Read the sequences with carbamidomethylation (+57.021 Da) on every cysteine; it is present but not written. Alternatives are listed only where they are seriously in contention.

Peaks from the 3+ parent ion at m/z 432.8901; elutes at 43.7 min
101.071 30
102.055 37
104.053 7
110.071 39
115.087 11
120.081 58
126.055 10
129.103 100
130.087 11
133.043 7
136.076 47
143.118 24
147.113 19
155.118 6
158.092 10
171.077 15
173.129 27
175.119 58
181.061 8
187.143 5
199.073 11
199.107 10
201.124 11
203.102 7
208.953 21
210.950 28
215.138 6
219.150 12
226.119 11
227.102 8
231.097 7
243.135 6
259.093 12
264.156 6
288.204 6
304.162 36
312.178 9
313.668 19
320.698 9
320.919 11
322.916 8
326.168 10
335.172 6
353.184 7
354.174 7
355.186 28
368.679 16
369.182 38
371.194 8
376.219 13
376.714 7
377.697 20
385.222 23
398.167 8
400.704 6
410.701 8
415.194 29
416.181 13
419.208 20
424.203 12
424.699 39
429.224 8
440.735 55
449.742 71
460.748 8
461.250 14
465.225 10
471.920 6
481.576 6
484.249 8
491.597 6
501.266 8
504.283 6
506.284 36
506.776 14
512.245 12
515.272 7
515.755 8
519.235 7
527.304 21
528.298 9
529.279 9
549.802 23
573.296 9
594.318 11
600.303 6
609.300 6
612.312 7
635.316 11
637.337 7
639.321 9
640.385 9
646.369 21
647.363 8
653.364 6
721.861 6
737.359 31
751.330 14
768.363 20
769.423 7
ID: (pyro)-QSSLEEISKHR (prob. 99%)
Modifications: cyclisation to pyroglutamate on the N-terminus | Mass error: +1.1 ppm | Explained intensity: 30% | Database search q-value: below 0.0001 | Neutral mass: 1295.648 Da | Order taken from the database: Q1-S2, S8-K9
Peaks accounted for: imm(Q) 101.07, imm(E) 102.06, imm(H) 110.07, y1-NH3 158.09, a2 171.08, y1 175.12, b2-H2O 181.06, b2 199.07, y4^2 264.16, y2 312.18, y5^2 320.70, y6-H2O^2 376.22, y6^2 385.22, y7-H2O^2 440.74, y7^2 449.74, b9-H2O^2 484.25, y8^2 506.28, y4 527.30, y9^2 549.80, y5 640.39, y6 769.42

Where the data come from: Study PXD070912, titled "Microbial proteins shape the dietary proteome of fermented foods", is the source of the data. Recorded for this sample: material: tempeh; extract: SDS lysate, S-Trap tryptic peptides. The proteins underwent trypsin digestion. The mass spectrometer used was Orbitrap Exploris 480, with HCD as the fragmentation method.